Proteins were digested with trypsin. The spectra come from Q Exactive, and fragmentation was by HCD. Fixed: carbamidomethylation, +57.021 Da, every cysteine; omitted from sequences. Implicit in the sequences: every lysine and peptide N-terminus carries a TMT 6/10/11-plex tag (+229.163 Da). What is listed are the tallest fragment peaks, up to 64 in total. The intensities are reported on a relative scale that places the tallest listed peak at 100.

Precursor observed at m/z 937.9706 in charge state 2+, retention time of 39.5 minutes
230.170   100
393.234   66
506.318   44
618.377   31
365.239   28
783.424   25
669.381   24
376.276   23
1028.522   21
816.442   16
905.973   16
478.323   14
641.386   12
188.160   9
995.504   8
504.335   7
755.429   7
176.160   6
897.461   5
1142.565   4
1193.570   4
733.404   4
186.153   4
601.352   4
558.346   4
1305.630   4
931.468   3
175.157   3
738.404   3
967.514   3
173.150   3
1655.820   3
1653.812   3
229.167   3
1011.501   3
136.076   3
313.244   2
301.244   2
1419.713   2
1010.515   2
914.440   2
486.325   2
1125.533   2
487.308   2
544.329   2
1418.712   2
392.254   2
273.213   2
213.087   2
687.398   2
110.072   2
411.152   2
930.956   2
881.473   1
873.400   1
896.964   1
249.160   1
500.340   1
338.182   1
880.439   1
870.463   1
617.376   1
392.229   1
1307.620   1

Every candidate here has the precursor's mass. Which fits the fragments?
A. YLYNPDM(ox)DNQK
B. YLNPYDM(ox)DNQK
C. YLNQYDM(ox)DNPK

Answer: A

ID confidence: high, 99%
Labelled peaks: intact tag at 230.170, b_1 at 393.234, b_2 at 506.318, y_3 at 618.377, a_1 at 365.239, b_4 at 783.424, b_3 at 669.381, y_1 at 376.276, y_7-CH4SO at 1028.522, y_5-CH4SO at 816.442, p-CH4SO++ at 905.973, a_2 at 478.323, a_3 at 641.386, b_6 at 995.504, y_2 at 504.335, a_4 at 755.429, y_8-CH4SO at 1142.565, b_8-CH4SO at 1193.570, y_4 at 733.404, y_3-NH3 at 601.352, y_9-CH4SO at 1305.630, y_6-CH4SO at 931.468, a_6 at 967.514, imm Y at 136.076, y_10-CH4SO isotope at 1419.713, y_2-H2O at 486.325, y_2-NH3 at 487.308, y_10-CH4SO at 1418.712, internal PD at 213.087, y_5 at 880.439, b_9-CH4SO at 1307.620